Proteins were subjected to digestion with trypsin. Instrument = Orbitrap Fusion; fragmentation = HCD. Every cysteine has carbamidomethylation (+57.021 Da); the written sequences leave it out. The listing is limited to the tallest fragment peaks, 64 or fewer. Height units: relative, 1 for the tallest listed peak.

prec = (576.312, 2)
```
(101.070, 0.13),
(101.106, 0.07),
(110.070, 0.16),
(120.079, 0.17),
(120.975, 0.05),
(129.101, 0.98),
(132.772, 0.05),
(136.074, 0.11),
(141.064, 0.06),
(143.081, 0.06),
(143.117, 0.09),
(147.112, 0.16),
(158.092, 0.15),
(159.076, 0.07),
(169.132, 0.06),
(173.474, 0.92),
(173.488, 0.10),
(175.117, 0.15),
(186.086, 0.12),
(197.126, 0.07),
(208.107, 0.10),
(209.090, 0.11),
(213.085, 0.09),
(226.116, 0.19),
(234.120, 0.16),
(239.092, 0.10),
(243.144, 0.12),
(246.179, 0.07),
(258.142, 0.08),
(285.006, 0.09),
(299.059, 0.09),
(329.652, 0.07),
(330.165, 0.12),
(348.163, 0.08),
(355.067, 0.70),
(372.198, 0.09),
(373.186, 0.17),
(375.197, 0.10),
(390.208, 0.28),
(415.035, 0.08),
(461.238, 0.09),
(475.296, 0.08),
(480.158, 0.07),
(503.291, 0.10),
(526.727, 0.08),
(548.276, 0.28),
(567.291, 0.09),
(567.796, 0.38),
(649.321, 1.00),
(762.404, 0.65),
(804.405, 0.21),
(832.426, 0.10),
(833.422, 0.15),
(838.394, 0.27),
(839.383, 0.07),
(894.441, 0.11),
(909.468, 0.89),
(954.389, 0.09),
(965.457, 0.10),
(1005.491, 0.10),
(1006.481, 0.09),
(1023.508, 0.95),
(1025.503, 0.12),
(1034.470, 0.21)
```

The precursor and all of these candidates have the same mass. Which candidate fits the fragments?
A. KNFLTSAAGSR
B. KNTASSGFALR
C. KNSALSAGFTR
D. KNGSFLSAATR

Selected: A, KNFLTSAAGSR. Matched b and y ions per candidate: 10 for A, 4 for B, 4 for C and 4 for D.

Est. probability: 0.99
Identified fragments: 175.117 (y1); 461.238 (y5); 548.276 (y6); 649.321 (y7); 909.468 (y9); 1023.508 (y10); 243.144 (b2); 390.208 (b3); 503.291 (b4); 762.404 (b7); 158.092 (y1-NH3); 1005.491 (y10-H2O); 1006.481 (y10-NH3); 226.116 (b2-NH3); 372.198 (b3-H2O); 373.186 (b3-NH3); 101.106 (a1); 475.296 (a4); 567.291 (parent-H2O^2+); 567.796 (parent-NH3^2+); 141.064 (internal SA-H2O); 143.081 (internal AA); 159.076 (internal SA); 375.197 (internal NFL); 120.079 (F immonium)